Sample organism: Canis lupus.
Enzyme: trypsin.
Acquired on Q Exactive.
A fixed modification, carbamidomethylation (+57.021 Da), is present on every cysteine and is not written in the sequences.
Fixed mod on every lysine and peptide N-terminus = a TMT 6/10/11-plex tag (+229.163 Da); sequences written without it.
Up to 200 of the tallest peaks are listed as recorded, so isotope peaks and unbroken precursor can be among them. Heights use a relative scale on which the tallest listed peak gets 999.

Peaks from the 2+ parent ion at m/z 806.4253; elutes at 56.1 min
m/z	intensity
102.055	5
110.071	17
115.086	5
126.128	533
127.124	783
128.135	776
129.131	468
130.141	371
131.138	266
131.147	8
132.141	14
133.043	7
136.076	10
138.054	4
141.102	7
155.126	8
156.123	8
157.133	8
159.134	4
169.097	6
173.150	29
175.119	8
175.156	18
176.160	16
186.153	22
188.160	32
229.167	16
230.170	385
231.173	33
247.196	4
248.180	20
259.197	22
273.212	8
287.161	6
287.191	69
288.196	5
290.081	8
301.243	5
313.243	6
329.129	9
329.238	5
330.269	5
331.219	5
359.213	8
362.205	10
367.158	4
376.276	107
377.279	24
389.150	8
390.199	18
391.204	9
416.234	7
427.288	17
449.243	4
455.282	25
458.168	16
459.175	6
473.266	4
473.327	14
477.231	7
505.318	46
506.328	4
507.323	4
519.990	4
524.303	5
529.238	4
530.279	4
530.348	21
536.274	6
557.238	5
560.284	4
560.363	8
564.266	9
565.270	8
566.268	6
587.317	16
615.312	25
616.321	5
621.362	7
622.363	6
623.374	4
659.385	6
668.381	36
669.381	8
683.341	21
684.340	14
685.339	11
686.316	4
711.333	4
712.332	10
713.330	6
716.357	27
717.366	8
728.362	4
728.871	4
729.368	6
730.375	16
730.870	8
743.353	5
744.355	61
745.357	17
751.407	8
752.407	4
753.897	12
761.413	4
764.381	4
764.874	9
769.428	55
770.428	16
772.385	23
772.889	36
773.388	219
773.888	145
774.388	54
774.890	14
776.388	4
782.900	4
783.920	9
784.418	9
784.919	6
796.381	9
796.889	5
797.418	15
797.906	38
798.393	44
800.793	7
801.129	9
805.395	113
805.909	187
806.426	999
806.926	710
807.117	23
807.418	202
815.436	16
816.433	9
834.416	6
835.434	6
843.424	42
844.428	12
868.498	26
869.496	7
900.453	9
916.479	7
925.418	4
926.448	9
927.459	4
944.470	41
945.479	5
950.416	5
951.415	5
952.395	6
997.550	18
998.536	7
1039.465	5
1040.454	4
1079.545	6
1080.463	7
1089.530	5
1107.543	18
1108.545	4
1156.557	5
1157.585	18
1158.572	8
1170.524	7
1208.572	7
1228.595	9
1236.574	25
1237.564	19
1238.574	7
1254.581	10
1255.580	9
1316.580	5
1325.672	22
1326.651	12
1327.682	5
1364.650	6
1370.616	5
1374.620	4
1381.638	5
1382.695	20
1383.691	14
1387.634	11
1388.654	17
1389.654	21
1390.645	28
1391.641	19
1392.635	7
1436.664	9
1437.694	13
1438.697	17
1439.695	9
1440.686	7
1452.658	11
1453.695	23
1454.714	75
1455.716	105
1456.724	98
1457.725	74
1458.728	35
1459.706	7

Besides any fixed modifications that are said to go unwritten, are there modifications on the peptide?
Negative.

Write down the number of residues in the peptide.
Residues: 10.

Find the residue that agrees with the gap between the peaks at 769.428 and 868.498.
That is a gap of 99.070, so it matches valine (V) (residue mass 99.068).

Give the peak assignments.
806.426 parent²⁺, 127.124 tag reporter, 128.135 tag reporter, 806.926 parent²⁺ isotope, 126.128 tag reporter, 129.131 tag reporter, 230.170 cleaved tag, 130.141 tag reporter, 131.138 tag reporter, 376.276 y1, 287.191 b1, 744.355 b5, 769.428 y4, 505.318 y2, 843.424 b6, 944.470 b7, 797.906 parent-NH3²⁺, 668.381 y3, 231.173 cleaved tag isotope, 716.357 a5, 868.498 y5, 455.282 b3, 1236.574 b9, 615.312 b4, 377.279 y1 isotope, 259.197 a1, 1325.672 y9, 997.550 y6, 1107.543 b8, 427.288 a3, 745.357 b5 isotope, 587.317 a4, 458.168 int PACE, 770.428 y4 isotope, 797.418 parent-H2O²⁺, 132.141 tag reporter isotope, 844.428 b6 isotope, 136.076 imm(Y), 329.129 int PAC, 669.381 y3 isotope, 131.147 tag reporter, 717.366 a5 isotope, 389.150 int CEV, 133.043 imm(C(cam)), 916.479 a7, 869.496 y5 isotope, 1079.545 a8, 459.175 int PACE isotope, 102.055 imm(E), 945.479 b7 isotope, 616.321 b4 isotope, 557.238 int PACEV, 288.196 b1 isotope, 1089.530 b8-H2O, 1108.545 b8 isotope

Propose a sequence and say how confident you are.
1. GPACEVTYEK [confident]

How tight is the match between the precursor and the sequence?
Computed m/z 806.4263, giving -1.2 ppm error.

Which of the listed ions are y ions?
y1, y2, y3, y4, y5, y6 and y9.